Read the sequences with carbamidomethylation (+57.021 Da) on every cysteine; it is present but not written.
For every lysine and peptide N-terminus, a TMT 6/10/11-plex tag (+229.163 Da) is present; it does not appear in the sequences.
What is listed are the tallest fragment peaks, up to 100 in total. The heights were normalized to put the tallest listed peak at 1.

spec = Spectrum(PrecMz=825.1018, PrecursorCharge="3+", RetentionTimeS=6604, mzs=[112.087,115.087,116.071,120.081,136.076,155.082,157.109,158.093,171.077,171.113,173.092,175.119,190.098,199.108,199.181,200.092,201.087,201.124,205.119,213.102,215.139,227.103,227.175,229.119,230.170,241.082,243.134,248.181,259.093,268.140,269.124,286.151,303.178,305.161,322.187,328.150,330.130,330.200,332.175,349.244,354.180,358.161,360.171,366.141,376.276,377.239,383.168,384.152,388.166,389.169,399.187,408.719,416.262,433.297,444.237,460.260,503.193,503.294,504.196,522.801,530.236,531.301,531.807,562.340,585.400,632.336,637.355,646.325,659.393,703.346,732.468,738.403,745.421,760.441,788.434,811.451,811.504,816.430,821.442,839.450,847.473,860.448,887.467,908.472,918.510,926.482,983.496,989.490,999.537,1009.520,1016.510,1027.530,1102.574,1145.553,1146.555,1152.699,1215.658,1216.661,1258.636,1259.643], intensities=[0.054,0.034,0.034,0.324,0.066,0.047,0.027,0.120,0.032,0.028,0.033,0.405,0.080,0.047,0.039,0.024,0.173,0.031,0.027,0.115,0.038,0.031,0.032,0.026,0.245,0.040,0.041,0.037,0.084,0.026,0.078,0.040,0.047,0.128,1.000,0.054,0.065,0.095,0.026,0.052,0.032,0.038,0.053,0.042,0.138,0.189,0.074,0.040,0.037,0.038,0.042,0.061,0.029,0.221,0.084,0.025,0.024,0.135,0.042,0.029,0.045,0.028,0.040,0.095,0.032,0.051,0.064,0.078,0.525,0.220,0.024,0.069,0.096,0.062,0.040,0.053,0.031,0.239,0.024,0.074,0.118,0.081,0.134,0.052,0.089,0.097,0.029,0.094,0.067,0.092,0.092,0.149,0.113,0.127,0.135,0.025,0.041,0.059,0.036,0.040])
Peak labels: y1 (175.119) | y2 (303.178) | y3 (416.262) | y4 (503.294) | y5 (632.336) | y6 (745.421) | y7 (860.448) | y8 (989.490) | y9 (1102.574) | y10 (1215.658) | b2 (460.260) | b3 (531.301) | b4 (646.325) | b5 (703.346) | b6 (816.430) | b7 (887.467) | b8 (1016.510) | b9 (1145.553) | b10 (1258.636) | y1-H2O (157.109) | y1-NH3 (158.093) | y2-NH3 (286.151) | a6 (788.434) | internal AEE (330.130) | internal IED (358.161) | Imm-R-NH3 (112.087) | intact tag (230.170) | b9 M+1 (1146.555) | y10 M+1 (1216.661) | b10 M+1 (1259.643)
ID: TEADGIAEELIIEDLESLQR [secure]
Chemical formula: C103[13C]4H178N25[15N]O40; Backbone bonds with an ion: 18 of 19; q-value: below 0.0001; Order not fixed by the main ion series: T1-E2
Further peaks fit a co-eluting peptide: FPYTTSTPGNNFASTPEGK (3+), giving y1 (376.276) | y2 (433.297) | y3 (562.340) | b3 (637.355) | y4 (659.393) | b4 (738.403) | y5 (760.441) | b5 (839.450) | y6 (847.473) | y7 (918.510) | b6 (926.482) | b7 (1027.530)

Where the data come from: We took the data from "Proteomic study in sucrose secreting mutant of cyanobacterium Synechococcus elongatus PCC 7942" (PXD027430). The sample analysed here came from Synechococcus elongatus PCC 7942 = FACHB-805. Recorded for this sample: strain: PCC 7942. Protease for the digest: trypsin. Instrument | Q Exactive HF.